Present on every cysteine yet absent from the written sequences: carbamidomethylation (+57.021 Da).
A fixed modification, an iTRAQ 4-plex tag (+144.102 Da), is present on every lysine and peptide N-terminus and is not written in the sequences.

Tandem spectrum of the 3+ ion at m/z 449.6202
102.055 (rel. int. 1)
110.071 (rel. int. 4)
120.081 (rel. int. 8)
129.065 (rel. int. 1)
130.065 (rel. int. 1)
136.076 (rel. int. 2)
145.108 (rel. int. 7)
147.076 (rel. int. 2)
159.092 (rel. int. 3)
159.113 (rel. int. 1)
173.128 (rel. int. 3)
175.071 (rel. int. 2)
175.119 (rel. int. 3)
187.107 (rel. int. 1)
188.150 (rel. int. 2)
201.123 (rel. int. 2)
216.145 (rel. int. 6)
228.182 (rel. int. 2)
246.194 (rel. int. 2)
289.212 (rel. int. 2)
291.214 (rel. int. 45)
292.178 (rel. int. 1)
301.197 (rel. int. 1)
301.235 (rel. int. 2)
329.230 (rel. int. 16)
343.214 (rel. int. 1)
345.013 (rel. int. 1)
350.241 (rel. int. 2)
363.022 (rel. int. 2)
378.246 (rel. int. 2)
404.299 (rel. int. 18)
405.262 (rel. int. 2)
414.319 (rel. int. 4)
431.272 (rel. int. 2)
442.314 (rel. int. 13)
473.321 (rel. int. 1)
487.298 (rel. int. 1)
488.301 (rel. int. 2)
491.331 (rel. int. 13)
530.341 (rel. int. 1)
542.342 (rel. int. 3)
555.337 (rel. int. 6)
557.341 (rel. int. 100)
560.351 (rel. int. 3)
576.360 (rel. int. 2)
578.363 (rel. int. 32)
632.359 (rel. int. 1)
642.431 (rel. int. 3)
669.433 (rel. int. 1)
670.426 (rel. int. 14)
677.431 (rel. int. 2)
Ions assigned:
291.214  y1
404.299  y2
491.331  y3
578.363  y4
677.431  y5
216.145  b1
329.230  b2
442.314  b3
557.341  b4
670.426  b5
473.321  y3-H2O
560.351  y4-H2O
188.150  a1
301.235  a2
414.319  a3
642.431  a5
147.076  internal-SS-CO
159.113  internal-VS-CO
173.128  internal-SL-CO
175.071  internal-SS
187.107  internal-VS
201.123  internal-SL
145.108  cleaved tag
Shortlist:
1. ALIDIVSSLK - confident
Modified residues: only the fixed ones
Molecular formula: C56[13C]6H111N13[15N]2O17
Monoisotopic mass: 1345.8424 Da
Precursor error: -2.7 ppm
Explained intensity: 83%
Backbone bonds with an ion: 9 of 9
From protein: Acyl-CoA 6-desaturase (Fads2, Q9Z0R9)
Protein's organism: Mus musculus
Precursor neutral mass: 1345.839 Da

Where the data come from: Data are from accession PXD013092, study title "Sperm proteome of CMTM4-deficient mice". Sample species: Mus musculus. Recorded for this sample: material: sperm; itraq mix: Cmtm4 knockout and wild type. Proteins were proteolysed with trypsin. Tandem mass spectra were obtained on Q Exactive.